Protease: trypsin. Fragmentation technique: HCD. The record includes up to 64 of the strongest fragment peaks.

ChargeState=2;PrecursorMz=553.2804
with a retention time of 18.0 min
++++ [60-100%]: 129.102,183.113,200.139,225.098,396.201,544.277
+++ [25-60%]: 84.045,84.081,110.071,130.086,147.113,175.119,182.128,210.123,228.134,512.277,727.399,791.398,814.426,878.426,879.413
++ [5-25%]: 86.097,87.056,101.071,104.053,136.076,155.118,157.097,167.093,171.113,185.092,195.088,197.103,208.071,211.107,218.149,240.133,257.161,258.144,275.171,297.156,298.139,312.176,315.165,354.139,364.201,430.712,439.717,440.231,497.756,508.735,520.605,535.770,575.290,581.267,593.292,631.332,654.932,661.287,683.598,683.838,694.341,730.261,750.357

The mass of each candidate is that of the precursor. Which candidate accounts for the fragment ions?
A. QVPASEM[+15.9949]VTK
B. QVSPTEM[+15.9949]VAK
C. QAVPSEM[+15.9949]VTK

B. Tally of matched b and y ions: 4 for A, 10 for B and 1 for C.

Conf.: 0.99
Ion assignments: imm E-H2O 84.045; imm K-NH3 84.081; a1 101.071; imm M 104.053; y1-H2O 129.102; y1-NH3 130.086; y1 147.113; SP-CO internal 157.097; VA internal 171.113; SP internal 185.092; a2 200.139; b2-H2O 210.123; b2-NH3 211.107; y2 218.149; b2 228.134; b3-NH3 298.139; b3 315.165; y7-CH4SO^2 364.201; y7^2 396.201; y8-H2O^2 430.712; y8^2 439.717; p-H2O^2 544.277; y5-H2O 575.290; y5 593.292; y6 694.341; y7-CH4SO 727.399; y7 791.398; y8-CH4SO 814.426; y8 878.426